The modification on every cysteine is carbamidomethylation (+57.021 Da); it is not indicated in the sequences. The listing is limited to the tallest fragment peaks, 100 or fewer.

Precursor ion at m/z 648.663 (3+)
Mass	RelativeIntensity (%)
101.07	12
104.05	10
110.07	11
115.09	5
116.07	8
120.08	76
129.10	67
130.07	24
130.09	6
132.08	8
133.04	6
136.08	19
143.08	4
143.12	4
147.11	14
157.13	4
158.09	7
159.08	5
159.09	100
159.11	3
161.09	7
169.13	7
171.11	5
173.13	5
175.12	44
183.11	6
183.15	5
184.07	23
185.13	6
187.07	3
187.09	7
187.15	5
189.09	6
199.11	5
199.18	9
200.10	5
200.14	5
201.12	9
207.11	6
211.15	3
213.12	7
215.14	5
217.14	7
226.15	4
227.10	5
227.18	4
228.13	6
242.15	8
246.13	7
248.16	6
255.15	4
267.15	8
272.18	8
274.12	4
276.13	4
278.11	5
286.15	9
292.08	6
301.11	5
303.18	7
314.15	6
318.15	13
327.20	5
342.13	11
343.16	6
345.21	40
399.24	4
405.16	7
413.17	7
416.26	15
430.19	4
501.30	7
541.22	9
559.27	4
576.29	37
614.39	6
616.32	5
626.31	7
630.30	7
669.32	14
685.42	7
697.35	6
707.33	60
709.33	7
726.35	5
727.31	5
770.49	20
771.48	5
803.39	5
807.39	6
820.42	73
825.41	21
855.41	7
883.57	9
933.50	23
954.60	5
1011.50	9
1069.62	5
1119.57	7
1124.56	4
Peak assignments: 175.12 y1 +R, 303.18 y2 +Q, 416.26 y3 +L, 576.29 y4 +C, 707.33 y5 +M, 820.42 y6 +L, 933.50 y7 +L, 1119.57 y8 +W, 626.31 b6, 697.35 b7 +A, 825.41 b8 +Q, 1011.50 b9 +W, 1124.56 b10 +L, 158.09 y1-17, 286.15 y2-17, 399.24 y3-17, 559.27 y4-17, 803.39 y6-17, 183.11 b4-17^2, 807.39 b8-18, 129.10 a2, 159.08 internal-DA-28, 187.07 internal-DA, 199.11 internal-PE-28, 199.18 internal-LL-28, 200.10 internal-AQ, 226.15 internal-KP, 227.10 internal-PE, 227.18 internal-LL, 242.15 internal-LQ, 246.13 internal-CL-28, 274.12 internal-CL, 292.08 internal-MC, 342.13 internal-PED, 405.16 internal-LMC, 413.17 internal-PEDA, 727.31 internal-PEDAQW, 101.07 immonium Q, 104.05 immonium M, 133.04 immonium C(cam), 159.09 immonium W
Call: GVKPEDAQWLLMCLQR
P(correct): 0.99
PTMs: only the fixed ones; Intensity explained: 54%; Cleavages seen: 10 of 15; From protein: F1 ATPase assembly protein 11 (NCU03296, Q7SDW0); Residues whose order the peaks leave open: G1-D6

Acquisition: Species sampled: Neurospora crassa. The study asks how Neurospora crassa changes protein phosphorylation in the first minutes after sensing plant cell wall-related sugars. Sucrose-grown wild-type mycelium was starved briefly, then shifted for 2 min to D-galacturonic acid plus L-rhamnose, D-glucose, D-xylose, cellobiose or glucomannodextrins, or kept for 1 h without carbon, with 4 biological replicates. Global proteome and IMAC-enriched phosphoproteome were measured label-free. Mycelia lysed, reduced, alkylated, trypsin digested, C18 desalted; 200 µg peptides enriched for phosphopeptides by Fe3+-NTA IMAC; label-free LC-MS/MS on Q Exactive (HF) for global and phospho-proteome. Sample details: strain: FGSC 2489; genotype: wild type; medium: Vogel's salts, pre-grown on 2% sucrose; treatment: D-xylose; dose: 2 mM; time: 2 minute. Digestion of the proteins employed trypsin.